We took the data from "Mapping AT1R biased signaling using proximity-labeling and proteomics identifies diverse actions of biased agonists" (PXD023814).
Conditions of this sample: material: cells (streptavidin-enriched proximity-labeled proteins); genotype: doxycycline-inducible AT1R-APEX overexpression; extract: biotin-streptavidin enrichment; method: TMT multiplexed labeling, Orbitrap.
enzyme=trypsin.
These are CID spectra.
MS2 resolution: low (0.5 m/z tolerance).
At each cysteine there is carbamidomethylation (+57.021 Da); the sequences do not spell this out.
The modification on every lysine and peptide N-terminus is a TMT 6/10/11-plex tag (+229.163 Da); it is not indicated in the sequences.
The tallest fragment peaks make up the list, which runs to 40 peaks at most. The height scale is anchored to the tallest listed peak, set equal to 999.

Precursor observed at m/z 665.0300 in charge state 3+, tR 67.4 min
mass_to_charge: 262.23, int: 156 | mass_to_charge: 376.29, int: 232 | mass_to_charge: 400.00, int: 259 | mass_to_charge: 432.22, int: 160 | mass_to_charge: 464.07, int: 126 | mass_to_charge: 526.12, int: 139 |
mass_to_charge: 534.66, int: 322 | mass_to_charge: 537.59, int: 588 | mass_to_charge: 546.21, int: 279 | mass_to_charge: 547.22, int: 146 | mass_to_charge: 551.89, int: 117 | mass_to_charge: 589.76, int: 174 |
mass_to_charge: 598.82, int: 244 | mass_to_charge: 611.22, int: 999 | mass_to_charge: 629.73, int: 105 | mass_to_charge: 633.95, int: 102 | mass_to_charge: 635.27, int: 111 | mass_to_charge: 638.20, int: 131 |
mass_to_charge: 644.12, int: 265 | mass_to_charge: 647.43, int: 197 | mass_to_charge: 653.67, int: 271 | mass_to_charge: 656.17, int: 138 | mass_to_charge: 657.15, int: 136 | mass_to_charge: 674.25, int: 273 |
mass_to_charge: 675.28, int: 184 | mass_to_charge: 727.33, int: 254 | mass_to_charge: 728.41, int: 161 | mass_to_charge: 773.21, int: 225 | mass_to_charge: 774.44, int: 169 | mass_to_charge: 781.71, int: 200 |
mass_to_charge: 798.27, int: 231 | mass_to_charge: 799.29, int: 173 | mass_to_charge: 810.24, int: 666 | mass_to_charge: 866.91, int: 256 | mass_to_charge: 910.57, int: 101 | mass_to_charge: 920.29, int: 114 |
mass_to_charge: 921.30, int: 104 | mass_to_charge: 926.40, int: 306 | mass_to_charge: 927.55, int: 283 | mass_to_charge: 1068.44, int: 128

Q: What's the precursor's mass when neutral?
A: Result 1992.068 Da; calc: (m/z − 1.00728) × 3.

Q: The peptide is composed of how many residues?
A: 16 residues.

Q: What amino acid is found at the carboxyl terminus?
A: Arginine (R).

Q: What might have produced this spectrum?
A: IVGDLAQFM[+15.9949]VQNGLSR
Estimated confidence: secure
Runners-up: none in contention

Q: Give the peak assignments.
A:
m/z 432.22: y(4)
m/z 534.66: y(9)++
m/z 537.59: b(8)++
m/z 546.21: y(5)
m/z 611.22: b(9)++
m/z 633.95: y(11)++
m/z 674.25: y(6)
m/z 727.33: b(5)
m/z 773.21: y(7)
m/z 798.27: b(6)
m/z 810.24: b(13)++
m/z 866.91: b(14)++
m/z 920.29: y(8)
m/z 926.40: b(7)

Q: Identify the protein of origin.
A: Pyruvate carboxylase, mitochondrial (PC, P11498), residues 913 to 928.

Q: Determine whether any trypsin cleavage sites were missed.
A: No, none.

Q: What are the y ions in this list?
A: y4, y5, y6, y7, y8, y9 and y11.

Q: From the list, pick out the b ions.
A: b5, b6, b7, b8, b9, b13 and b14.